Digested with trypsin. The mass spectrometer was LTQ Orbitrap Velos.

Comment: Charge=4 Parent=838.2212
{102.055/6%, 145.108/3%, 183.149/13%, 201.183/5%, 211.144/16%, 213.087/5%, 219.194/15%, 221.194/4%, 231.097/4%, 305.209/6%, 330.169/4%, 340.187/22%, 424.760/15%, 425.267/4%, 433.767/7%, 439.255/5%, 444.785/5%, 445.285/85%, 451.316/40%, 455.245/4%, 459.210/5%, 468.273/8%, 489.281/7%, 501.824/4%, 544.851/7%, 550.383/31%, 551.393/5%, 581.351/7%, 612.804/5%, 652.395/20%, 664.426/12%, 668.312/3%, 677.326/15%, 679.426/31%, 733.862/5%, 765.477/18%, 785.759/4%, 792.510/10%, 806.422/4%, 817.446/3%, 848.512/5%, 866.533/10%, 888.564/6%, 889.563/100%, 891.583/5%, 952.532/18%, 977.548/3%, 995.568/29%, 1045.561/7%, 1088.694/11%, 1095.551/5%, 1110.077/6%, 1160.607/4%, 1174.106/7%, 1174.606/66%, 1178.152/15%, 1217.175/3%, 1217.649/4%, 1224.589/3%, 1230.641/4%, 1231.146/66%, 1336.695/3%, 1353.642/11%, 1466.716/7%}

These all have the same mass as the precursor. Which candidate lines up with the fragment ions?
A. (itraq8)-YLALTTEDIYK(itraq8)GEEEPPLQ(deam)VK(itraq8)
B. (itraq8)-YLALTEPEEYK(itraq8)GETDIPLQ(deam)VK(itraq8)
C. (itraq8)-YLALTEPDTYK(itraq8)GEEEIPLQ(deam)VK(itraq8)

C, sequence (itraq8)-YLALTEPDTYK(itraq8)GEEEIPLQ(deam)VK(itraq8). Matched fragment ions of the b and y series: 12 for A, 17 for B and 20 for C.

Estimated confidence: very high
Peak assignments:
102.055 E immonium
183.149 internal-IP-CO
211.144 internal-IP
213.087 internal-PD
231.097 internal-TE
305.209 cleaved tag
340.187 internal-EIP
439.255 internal-PLQ(deam)V
445.285 y5(2+)
451.316 y1
468.273 b1
501.824 y6(2+)
550.383 y2
581.351 b2
652.395 b3
679.426 y3
765.477 b4
785.759 y15(3+)
792.510 y4
848.512 b5-H2O
866.533 b5
889.563 y5
952.532 b11(2+)
977.548 b6-H2O
995.568 b6
1045.561 b13(2+)
1110.077 b14(2+)
1174.606 b15(2+)
1178.152 y15(2+)
1231.146 b16(2+)